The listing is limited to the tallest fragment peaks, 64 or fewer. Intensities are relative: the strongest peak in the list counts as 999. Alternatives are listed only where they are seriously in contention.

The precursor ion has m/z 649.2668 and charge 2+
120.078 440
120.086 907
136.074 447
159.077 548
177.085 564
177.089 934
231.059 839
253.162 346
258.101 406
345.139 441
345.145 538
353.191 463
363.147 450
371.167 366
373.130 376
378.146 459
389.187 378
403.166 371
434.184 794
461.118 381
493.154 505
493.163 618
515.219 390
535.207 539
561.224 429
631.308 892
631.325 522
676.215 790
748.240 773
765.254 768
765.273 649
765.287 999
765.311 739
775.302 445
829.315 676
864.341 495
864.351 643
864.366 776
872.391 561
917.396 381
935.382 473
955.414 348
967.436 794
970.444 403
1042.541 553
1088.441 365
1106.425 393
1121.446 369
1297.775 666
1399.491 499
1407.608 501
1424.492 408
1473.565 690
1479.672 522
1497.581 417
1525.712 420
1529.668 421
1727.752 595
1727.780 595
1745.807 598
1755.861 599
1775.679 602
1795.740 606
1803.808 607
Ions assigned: 120.078 [Imm-F]; 159.077 [y(2)-H2O]; 177.085 [y(2)]; 231.059 [b(2)]; 345.139 [y(4)-H2O]; 363.147 [y(4)]; 434.184 [y(5)]; 493.154 [b(4)]; 676.215 [b(6)-H2O]; 748.240 [b(7)-NH3]; 765.273 [b(7)]; 864.341 [b(8)]; 935.382 [b(9)]; 1121.446 [b(11)]
Possible peptides:
1) DDFDSNAVAGESA	99%
Formula: C52H76N14O25; Theoretical neutral mass: 1296.5106 Da; Precursor error: +6.5 ppm; Matched intensity: 23%; Protein: Importin-5 (IPO5, O00410); Residues the ladder does not order: F3-D4, S5-A7, G10-E11, S12-A13

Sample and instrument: Sample organism: Homo sapiens. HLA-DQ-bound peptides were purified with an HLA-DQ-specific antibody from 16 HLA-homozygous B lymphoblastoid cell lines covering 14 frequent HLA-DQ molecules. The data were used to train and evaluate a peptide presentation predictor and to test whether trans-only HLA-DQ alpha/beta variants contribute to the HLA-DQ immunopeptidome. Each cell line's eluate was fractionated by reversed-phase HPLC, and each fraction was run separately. Conditions of this sample: run type: fraction series; strain: IHW09090; material: HLA-homozygous B lymphoblastoid cells; medium: RPMI with 15% fetal bovine serum and sodium pyruvate; extract: HLA-DQ-bound peptides (SPVL3 antibody affinity eluate); fraction: RP-HPLC fraction 17. Enzyme field: none; sample not digested. Tandem mass spectra were obtained on TripleTOF 5600.